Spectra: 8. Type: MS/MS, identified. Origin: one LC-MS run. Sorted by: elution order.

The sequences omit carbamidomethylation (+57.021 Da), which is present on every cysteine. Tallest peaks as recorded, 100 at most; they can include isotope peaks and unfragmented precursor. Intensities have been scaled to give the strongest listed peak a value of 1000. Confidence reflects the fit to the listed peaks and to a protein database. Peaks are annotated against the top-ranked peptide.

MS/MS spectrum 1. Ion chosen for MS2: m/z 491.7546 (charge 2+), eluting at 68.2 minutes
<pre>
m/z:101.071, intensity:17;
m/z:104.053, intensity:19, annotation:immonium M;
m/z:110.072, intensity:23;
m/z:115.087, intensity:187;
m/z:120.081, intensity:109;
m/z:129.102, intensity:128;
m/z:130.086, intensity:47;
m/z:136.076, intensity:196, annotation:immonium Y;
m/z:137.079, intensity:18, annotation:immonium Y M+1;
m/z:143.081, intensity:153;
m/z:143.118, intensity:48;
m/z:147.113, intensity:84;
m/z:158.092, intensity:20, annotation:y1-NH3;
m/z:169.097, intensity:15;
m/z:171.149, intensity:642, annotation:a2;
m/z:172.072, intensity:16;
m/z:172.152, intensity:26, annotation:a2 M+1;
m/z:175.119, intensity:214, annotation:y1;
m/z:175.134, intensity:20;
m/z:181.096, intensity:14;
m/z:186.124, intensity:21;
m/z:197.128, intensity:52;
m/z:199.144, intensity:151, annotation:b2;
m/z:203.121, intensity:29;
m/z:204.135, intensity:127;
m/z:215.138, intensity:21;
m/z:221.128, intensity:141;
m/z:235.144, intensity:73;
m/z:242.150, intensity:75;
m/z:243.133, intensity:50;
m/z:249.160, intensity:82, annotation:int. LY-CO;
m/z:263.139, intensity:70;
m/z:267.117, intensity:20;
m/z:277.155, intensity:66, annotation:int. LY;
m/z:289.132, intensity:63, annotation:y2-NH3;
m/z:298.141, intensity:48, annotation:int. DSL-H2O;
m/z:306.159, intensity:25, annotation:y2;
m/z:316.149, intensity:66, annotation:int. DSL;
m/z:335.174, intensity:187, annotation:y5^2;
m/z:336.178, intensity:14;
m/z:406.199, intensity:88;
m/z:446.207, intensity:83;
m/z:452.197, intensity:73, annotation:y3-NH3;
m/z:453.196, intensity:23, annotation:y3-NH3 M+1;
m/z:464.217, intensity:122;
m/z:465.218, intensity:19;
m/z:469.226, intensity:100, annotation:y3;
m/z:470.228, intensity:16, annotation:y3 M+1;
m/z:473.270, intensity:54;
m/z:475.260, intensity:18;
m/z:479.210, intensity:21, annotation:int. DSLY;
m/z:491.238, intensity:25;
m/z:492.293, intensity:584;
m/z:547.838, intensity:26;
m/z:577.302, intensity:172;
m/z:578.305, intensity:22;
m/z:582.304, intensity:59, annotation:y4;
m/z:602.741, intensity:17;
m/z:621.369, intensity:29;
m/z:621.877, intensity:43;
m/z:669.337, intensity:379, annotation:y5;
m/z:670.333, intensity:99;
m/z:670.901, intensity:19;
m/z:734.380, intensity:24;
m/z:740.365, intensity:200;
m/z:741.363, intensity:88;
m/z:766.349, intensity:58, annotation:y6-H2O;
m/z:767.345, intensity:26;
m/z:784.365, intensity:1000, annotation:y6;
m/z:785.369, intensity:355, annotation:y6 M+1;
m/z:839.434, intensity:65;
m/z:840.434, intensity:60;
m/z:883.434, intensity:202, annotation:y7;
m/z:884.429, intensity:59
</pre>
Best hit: VVDSLYMR 99%
Mods: none
Calculated mass: 981.4954 Da
Order taken from the database: none

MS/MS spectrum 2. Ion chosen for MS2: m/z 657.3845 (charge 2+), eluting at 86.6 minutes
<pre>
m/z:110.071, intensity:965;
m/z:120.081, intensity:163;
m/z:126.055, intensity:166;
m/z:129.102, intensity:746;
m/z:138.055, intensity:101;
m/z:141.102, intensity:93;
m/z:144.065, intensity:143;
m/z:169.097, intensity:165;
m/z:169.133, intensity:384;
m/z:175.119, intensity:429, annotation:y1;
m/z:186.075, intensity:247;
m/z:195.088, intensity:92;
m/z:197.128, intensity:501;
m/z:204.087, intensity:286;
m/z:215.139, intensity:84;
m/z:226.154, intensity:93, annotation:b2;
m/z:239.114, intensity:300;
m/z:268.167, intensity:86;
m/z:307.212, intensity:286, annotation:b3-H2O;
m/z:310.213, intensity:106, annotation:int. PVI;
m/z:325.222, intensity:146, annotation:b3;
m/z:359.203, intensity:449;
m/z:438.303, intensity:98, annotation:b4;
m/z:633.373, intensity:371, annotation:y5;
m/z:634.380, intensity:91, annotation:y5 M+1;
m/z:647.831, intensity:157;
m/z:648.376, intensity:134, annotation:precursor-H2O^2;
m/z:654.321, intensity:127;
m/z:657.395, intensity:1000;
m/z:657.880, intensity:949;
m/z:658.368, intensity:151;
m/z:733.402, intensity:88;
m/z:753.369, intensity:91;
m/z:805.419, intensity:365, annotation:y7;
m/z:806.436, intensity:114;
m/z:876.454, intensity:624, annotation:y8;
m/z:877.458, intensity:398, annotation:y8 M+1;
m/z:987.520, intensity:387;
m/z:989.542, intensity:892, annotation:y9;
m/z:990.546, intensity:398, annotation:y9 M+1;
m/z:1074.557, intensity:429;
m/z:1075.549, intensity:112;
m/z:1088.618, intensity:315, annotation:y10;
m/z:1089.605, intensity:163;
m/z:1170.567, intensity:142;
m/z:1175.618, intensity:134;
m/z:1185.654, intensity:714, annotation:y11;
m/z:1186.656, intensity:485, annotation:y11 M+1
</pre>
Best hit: KPVIAGDTLIMR 99%
Mods: none
Calculated mass: 1312.7537 Da
Order taken from the database: G6-D7, T8-M11

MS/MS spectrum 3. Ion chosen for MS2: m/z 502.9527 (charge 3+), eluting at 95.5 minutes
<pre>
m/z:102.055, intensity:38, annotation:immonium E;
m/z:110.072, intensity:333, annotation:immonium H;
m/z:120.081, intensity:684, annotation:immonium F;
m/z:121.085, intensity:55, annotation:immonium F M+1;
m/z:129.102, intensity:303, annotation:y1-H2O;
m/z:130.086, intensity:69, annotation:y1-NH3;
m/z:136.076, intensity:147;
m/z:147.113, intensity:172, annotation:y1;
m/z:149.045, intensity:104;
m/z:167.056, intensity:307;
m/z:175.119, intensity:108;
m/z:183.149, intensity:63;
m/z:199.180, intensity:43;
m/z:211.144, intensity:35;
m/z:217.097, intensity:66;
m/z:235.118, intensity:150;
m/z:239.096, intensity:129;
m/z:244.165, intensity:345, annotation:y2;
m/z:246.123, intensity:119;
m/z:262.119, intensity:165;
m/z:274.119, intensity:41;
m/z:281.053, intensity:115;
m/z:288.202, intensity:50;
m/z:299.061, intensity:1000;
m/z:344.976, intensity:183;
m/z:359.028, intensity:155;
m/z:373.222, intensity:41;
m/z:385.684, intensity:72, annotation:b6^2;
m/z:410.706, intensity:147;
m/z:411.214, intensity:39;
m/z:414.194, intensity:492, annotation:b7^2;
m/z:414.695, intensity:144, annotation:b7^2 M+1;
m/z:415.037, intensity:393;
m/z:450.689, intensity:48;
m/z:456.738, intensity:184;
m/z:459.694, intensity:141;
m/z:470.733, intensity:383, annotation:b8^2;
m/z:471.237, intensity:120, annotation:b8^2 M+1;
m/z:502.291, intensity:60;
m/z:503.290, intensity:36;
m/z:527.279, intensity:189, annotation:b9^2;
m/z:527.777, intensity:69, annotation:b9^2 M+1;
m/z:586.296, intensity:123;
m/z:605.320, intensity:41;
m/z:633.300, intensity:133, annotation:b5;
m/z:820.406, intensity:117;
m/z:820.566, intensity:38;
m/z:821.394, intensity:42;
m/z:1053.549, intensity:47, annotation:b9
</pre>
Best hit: REAFEHGLLPIPK 99%
Mods: none
Calculated mass: 1505.8354 Da
Order taken from the database: R1-E5, P10-I11

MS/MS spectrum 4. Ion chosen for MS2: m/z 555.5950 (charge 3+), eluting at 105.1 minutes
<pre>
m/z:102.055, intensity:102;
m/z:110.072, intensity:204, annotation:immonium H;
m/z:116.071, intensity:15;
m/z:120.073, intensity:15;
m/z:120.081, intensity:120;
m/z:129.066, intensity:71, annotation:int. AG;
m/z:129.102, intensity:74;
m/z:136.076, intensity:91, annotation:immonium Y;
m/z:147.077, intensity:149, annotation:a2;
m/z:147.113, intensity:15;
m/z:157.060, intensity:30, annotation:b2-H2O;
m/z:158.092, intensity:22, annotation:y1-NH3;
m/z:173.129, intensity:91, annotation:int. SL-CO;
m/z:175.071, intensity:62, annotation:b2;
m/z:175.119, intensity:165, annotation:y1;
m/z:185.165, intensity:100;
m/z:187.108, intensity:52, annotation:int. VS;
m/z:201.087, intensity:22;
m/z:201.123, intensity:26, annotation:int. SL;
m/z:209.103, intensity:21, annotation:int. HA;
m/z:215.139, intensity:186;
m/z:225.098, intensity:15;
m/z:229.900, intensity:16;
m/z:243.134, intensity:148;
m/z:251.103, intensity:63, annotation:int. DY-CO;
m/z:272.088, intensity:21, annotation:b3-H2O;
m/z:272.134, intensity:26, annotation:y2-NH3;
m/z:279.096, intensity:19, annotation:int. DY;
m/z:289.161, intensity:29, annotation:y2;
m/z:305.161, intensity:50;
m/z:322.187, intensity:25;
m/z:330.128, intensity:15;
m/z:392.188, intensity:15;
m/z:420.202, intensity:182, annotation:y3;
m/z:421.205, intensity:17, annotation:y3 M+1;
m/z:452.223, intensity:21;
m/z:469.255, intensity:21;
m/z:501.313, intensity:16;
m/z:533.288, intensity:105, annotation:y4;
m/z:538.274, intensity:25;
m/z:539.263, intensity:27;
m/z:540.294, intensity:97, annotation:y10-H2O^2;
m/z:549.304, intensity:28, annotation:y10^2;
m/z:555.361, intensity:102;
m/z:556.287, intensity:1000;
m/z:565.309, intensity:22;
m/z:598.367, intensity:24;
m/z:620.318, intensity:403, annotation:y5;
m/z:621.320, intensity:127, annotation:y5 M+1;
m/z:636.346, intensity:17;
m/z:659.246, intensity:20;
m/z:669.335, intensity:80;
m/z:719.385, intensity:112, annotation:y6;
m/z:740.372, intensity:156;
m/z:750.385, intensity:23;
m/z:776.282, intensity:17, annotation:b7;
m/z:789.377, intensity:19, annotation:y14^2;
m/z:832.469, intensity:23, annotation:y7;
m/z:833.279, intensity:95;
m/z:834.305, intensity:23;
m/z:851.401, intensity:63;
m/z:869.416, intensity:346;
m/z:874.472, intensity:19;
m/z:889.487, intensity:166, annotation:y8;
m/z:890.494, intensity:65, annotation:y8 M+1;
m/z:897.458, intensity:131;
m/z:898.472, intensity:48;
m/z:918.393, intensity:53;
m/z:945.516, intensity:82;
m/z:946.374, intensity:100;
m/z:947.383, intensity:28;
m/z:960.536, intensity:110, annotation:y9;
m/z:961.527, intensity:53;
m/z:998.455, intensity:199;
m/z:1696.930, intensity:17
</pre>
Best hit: SSDYDHAGLVSLMNR 99%
Mods: none
Calculated mass: 1663.7624 Da
Order taken from the database: D3-D5

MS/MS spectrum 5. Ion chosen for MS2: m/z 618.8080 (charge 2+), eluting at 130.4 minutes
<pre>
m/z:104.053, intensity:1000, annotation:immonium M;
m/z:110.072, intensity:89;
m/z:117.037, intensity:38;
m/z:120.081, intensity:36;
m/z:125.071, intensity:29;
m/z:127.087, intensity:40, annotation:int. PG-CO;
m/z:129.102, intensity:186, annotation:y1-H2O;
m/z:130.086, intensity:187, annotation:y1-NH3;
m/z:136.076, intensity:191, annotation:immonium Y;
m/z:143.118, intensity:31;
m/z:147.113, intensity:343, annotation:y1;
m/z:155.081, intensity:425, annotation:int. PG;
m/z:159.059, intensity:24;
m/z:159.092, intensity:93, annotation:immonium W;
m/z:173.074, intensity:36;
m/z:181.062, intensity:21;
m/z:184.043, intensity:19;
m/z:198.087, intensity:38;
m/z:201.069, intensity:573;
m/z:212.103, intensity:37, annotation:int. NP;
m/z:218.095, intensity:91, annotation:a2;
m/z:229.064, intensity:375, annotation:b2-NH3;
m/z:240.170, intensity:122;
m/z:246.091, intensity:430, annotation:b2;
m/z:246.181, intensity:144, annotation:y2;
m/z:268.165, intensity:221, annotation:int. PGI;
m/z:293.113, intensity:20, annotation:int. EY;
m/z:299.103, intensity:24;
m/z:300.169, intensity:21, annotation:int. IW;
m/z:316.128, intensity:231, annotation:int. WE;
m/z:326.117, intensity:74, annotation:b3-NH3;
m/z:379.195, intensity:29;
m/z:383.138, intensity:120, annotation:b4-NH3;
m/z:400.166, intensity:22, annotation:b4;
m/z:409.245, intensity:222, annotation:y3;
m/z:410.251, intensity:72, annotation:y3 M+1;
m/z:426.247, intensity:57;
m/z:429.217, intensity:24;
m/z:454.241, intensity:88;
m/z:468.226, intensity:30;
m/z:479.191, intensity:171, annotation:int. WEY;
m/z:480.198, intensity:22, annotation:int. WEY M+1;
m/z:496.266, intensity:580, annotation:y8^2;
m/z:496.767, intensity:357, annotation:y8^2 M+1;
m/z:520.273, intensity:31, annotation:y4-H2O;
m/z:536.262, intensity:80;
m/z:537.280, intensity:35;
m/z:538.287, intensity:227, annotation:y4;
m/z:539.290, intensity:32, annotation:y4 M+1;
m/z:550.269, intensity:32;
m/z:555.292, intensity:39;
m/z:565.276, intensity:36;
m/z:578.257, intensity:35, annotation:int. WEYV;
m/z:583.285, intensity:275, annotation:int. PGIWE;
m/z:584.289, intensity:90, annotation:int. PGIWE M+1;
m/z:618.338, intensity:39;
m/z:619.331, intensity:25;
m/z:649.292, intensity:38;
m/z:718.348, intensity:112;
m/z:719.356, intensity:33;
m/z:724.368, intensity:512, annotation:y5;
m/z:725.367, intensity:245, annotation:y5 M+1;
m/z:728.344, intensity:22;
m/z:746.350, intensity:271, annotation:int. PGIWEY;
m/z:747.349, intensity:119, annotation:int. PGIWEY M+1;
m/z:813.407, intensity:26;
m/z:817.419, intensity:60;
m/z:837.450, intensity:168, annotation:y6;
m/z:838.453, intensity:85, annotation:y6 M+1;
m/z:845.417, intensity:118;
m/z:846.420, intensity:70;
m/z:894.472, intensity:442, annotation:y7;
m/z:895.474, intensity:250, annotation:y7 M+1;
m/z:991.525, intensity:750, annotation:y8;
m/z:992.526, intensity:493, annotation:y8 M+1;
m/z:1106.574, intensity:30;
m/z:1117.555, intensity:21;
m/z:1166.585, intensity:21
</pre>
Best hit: MNPGIWEYVK 99%
Mods: none
Calculated mass: 1235.6009 Da
Order taken from the database: M1-N2

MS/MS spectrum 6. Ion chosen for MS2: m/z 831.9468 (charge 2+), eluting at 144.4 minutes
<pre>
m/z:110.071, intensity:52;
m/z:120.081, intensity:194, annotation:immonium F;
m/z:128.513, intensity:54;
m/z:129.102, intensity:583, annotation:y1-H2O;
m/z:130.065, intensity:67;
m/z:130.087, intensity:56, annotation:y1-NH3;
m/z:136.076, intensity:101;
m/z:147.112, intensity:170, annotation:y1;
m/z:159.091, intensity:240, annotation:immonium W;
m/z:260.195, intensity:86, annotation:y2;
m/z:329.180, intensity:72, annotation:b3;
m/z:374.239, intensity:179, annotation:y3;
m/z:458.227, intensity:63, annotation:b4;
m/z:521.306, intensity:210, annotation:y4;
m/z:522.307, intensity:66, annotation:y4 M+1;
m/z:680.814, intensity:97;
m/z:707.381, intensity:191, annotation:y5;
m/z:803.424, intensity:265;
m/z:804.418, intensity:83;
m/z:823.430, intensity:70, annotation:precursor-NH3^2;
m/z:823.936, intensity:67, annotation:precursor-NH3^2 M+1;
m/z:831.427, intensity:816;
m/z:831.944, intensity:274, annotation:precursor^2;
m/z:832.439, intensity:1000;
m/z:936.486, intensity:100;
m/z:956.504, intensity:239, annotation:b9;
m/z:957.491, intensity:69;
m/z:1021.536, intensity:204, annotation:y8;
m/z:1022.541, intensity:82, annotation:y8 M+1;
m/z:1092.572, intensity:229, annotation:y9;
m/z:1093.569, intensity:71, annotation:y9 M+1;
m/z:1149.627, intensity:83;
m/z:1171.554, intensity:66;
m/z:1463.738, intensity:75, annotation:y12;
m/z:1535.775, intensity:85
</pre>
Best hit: KAEELASNIWFNLK 99%
Mods: none
Calculated mass: 1661.8777 Da
Order taken from the database: K1-A2, S7-I9

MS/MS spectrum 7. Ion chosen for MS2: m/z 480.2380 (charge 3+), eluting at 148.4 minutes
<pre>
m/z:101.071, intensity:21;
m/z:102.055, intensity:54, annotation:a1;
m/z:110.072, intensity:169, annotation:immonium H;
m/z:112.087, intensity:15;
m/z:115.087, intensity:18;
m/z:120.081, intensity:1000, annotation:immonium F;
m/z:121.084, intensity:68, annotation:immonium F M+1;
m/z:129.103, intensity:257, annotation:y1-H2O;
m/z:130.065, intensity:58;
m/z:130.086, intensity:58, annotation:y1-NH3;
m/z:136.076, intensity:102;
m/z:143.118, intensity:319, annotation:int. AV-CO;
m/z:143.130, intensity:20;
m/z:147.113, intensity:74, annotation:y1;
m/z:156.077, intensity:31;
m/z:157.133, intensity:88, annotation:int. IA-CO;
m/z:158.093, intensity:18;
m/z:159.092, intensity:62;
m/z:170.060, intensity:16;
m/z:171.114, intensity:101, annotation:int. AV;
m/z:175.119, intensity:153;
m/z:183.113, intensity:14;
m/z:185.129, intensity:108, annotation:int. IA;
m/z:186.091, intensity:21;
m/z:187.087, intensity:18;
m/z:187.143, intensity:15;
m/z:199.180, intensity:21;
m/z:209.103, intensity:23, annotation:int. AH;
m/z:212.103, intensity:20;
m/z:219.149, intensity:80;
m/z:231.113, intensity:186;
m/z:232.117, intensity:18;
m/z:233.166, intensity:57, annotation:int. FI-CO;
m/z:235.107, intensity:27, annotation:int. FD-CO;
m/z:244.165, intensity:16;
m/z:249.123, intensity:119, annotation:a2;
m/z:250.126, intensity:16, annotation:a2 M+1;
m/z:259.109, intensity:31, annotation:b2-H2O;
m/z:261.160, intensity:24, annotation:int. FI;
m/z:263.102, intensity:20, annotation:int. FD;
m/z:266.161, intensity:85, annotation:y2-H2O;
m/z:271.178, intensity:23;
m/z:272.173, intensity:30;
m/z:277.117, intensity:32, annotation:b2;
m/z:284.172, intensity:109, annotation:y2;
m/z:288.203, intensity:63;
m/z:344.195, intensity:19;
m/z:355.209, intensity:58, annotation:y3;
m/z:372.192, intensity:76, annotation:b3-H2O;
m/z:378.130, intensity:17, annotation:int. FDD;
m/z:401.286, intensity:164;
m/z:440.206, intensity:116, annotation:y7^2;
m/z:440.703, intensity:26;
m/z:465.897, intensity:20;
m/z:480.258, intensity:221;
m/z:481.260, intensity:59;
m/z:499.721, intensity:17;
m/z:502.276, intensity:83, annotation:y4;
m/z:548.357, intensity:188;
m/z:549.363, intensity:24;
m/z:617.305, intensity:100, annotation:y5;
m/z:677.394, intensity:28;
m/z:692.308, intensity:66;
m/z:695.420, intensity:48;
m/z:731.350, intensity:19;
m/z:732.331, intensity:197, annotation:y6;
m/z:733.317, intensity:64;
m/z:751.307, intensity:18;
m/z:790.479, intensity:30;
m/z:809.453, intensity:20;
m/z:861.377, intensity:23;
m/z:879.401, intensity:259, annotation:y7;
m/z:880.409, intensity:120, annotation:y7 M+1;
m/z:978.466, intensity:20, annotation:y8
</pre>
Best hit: EFIAVFDDFAHK 99%
Mods: none
Calculated mass: 1437.6929 Da
Order taken from the database: E1-F2, I3-A4

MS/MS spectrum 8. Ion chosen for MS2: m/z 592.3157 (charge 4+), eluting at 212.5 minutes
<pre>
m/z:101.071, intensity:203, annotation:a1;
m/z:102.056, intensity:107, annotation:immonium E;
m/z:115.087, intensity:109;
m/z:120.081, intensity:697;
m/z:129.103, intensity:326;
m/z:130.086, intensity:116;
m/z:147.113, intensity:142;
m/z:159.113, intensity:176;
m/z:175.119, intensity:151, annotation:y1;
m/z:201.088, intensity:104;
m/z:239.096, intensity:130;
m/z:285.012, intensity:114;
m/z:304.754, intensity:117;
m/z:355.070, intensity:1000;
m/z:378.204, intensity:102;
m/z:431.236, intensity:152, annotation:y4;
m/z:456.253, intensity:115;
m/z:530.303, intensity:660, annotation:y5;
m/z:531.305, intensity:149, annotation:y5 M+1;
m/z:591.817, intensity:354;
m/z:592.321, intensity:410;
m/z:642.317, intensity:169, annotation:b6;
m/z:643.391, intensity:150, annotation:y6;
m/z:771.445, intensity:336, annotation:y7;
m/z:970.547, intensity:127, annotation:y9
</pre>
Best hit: QSGIQQLLAAEQEAQQIVNAAR 90%
Mods: none
Calculated mass: 2365.2350 Da
Order taken from the database: Q1-Q6, L7-E13, A14-Q15, N19-A21

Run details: Enzymatic digestion was performed using trypsin. The experiment used Q Exactive as its mass spectrometer.